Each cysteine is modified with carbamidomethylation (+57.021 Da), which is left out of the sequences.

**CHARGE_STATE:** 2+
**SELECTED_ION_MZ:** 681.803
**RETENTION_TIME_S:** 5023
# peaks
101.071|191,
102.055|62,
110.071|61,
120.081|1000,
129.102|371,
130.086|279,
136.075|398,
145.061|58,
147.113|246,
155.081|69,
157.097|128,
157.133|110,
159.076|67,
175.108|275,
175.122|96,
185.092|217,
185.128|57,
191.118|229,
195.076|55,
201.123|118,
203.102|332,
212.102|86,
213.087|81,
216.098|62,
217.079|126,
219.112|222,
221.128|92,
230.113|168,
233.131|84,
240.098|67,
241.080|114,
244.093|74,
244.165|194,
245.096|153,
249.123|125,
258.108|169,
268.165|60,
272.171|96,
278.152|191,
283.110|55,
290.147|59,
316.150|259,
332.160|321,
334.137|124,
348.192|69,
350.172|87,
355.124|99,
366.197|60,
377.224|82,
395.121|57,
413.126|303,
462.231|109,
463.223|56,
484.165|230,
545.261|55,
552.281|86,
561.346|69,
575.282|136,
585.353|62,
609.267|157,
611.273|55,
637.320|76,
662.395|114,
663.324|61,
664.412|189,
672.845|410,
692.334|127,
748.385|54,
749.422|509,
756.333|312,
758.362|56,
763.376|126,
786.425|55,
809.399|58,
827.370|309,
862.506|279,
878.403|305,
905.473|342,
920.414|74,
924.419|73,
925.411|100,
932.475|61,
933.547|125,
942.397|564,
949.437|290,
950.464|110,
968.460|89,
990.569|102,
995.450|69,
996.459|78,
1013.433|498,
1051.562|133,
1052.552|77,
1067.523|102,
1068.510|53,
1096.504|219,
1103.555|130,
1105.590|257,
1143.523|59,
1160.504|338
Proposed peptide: TTFADAFM[Oxidation]TADR
Probability: 0.99
Chemical formula: C58H87N15O21S
Explained intensity: 37%
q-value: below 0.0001
Measured neutral mass: 1361.591 Da
Ion assignments: F immonium 120.081; y8 942.397; y9 1013.433; y10 1160.504; b2 203.102; b3-H2O 332.160; y6 756.333; y7 827.370; y8-CH4SO 878.403; y9-CH4SO 949.437; a2 175.108; y10-CH4SO 1096.504; b2-H2O 185.092; internal-ADA 258.108; y5 609.267; y6-CH4SO 692.334; y7-CH4SO 763.376; internal-FAD 334.137; y4 462.231; y1 175.122; b3 350.172; y2 290.147

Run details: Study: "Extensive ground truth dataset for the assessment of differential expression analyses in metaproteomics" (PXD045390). Cleaved with trypsin. Peptides were fragmented with HCD and the spectra were recorded on Orbitrap Exploris 480.